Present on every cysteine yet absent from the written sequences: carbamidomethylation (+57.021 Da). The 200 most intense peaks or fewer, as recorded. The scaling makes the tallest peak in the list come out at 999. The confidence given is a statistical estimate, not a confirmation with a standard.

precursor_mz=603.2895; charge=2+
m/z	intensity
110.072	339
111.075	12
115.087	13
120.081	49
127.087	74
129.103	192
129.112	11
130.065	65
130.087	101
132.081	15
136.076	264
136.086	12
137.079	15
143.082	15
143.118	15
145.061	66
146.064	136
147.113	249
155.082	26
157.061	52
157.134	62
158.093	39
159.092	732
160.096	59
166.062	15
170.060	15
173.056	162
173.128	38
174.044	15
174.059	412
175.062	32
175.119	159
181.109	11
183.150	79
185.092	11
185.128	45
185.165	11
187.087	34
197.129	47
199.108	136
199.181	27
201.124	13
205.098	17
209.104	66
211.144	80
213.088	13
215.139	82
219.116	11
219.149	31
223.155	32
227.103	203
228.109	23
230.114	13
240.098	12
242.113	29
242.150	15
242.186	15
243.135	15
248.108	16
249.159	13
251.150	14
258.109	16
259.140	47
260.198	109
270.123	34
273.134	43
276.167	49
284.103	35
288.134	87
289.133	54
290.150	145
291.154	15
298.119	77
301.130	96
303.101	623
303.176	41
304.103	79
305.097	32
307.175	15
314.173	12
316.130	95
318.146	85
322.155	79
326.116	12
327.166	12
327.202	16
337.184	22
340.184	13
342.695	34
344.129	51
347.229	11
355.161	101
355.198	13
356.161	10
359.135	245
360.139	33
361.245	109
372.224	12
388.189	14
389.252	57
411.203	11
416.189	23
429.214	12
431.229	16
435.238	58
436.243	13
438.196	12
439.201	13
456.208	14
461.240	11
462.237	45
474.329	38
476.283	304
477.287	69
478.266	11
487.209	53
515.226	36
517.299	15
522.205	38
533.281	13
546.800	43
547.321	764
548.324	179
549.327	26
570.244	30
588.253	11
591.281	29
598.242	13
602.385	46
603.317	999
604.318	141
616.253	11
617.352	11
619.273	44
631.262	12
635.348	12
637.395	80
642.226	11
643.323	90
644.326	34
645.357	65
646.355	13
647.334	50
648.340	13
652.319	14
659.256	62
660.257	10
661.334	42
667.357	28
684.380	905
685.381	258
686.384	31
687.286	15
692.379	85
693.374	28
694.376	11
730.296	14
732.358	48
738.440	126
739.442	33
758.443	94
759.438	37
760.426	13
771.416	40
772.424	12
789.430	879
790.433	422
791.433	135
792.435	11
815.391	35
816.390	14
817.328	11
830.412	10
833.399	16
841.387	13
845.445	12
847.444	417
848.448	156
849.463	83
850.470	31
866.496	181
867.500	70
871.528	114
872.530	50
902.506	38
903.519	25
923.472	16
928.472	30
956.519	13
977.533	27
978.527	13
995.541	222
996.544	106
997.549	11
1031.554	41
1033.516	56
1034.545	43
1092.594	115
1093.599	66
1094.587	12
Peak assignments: 175.119 -> y1; 276.167 -> y2; 389.252 -> y3; 476.283 -> y4; 547.321 -> y5; 684.380 -> y6; 342.695 -> y6^2+; 847.444 -> y7; 1033.516 -> y8; 173.056 -> b1; 359.135 -> b2; 659.256 -> b4; 730.296 -> b5; 817.328 -> b6; 158.093 -> y1-17; 259.140 -> y2-17; 372.224 -> y3-17; 667.357 -> y6-17; 830.412 -> y7-17; 145.061 -> a1; 631.262 -> a4; 487.209 -> WYH internal; 110.072 -> immonium H; 136.076 -> immonium Y; 159.092 -> immonium W; 111.075 -> immonium H 13C; 137.079 -> immonium Y 13C; 160.096 -> immonium W 13C; 360.139 -> b2 13C; 477.287 -> y4 13C; 548.324 -> y5 13C; 549.327 -> y5 13C2; 660.257 -> b4 13C; 685.381 -> y6 13C; 686.384 -> y6 13C2; 848.448 -> y7 13C
Likeliest peptide: (carb)-EWYHASLTR (confidence 99%)
Modified residues: carbamylation on the N-terminus
Chemical formula: C54H76N16O16
Bonds covered: 8 of 8
Protein: 1-phosphatidylinositol 4,5-bisphosphate phosphodiesterase gamma-1 (PLCG1, P19174)
Residues: 667-675
Organism: Homo sapiens
Order not fixed by the main ion series: none
Probably co-isolated: IPEQTYITLK (2+, m/z 603.34): 147.113 -> y1; 211.144 -> b2; 260.198 -> y2; 361.245 -> y3; 474.329 -> y4; 637.395 -> y5; 732.358 -> b6; 738.440 -> y6; 845.445 -> b7; 866.496 -> y7; 995.541 -> y8; 1092.594 -> y9

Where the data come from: The origin of the sample is Homo sapiens. Sample conditions: strain: HEK293T; material: cells; method: Q Exactive, data-dependent MS/MS. Cleaved with trypsin. Precursors were fragmented using HCD.